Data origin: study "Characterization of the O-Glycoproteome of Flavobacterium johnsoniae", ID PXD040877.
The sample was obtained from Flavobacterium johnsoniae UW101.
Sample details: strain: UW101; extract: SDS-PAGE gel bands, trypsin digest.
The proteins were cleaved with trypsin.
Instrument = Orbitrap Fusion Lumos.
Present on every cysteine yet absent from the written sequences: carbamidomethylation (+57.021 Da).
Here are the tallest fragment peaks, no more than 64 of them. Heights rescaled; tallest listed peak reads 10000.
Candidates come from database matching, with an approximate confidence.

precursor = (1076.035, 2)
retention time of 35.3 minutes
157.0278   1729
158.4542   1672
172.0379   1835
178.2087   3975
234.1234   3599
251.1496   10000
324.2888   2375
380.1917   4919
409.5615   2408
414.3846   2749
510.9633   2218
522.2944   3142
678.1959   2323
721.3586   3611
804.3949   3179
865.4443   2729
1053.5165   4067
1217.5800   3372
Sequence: LHEQNVTLYSTGGTQDFIK
Match confidence: 90%
Modified residues: none
Chemical formula: C95H147N25O32
Calculated monoisotopic mass: 2150.0644 Da
Matched intensity: 53%
Bonds covered: 6 of 18
Organism: Flavobacterium johnsoniae
Measured neutral mass: 2150.055 Da
Residues the ladder does not order: L1-H2, Q4-V6, T7-Y9, S10-T11, G12-Q15, D16-K19
Fragment ions: 251.15 b2; 380.19 b3; 522.29 y4; 721.36 b6; 804.39 b7-18; 865.44 y8; 1053.52 y10